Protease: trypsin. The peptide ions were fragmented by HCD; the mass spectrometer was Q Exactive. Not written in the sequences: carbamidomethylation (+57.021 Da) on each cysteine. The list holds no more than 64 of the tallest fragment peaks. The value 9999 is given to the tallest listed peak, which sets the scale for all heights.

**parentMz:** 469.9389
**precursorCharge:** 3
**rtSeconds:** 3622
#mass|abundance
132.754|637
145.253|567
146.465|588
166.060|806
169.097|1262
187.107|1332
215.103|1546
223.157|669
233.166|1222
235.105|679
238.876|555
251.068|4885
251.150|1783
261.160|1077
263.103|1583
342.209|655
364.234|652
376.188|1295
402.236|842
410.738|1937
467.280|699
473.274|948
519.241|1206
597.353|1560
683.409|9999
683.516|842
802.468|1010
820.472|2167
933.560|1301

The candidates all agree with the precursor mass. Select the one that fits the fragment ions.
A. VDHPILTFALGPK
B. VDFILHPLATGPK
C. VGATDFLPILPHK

Option B.

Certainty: 99%
What each peak is: 187.107 -> a2, 215.103 -> b2, 223.157 -> int LH-CO, 233.166 -> int FI-CO, 251.150 -> int LH, 261.160 -> int FI, 263.103 -> int DF, 342.209 -> y7++, 364.234 -> int ILH, 376.188 -> int DFI, 402.236 -> y4, 410.738 -> y8++, 467.280 -> y9++, 473.274 -> y5, 597.353 -> y11++, 683.409 -> y7, 802.468 -> y8-H2O, 820.472 -> y8, 933.560 -> y9